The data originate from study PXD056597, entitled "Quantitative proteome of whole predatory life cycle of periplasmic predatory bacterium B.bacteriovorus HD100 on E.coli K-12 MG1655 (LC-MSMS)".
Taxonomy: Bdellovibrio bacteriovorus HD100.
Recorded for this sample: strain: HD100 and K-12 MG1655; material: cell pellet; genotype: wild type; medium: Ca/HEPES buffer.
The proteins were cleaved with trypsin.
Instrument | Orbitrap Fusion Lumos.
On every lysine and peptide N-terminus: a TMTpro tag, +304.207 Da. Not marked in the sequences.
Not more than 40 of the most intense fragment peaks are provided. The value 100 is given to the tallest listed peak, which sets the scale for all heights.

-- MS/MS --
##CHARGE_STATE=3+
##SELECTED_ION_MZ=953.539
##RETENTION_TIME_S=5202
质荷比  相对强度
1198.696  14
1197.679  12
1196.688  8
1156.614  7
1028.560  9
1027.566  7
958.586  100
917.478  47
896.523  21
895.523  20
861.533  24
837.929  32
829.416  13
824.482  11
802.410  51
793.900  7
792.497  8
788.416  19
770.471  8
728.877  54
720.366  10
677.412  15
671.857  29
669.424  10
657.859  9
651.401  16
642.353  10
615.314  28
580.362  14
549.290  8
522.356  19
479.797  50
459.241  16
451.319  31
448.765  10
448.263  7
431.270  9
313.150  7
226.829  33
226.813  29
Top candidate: AEHFQPTNINFALLPPLAEK (prob. 0.99)
Chemical formula: C121[13C]14H210N28[15N]4O35 | Theoretical neutral mass: 2857.5987 Da | Explained intensity: 67% | Source protein: Methylenetetrahydrofolate--tRNA-(uracil-5-)-methyltransferase TrmFO (trmFO, Q6MHW5) | Observed mass: 2857.595 Da | Order not fixed by the main ion series: A1-H3, F4-Q5, P6-N8, P16-L17
What each peak is:
  313.150 PTN internal
  431.270 y5^2
  451.319 y1
  459.241 b5^2
  479.797 y6^2
  549.290 b7-18^2
  580.362 y2
  615.314 b8^2
  642.353 b3
  651.401 y3
  671.857 b9^2
  720.366 b10-17^2
  728.877 b10^2
  793.900 b11-17^2
  802.410 b11^2
  829.416 b12-17^2
  837.929 b12^2
  861.533 y5
  917.478 b5
  958.586 y6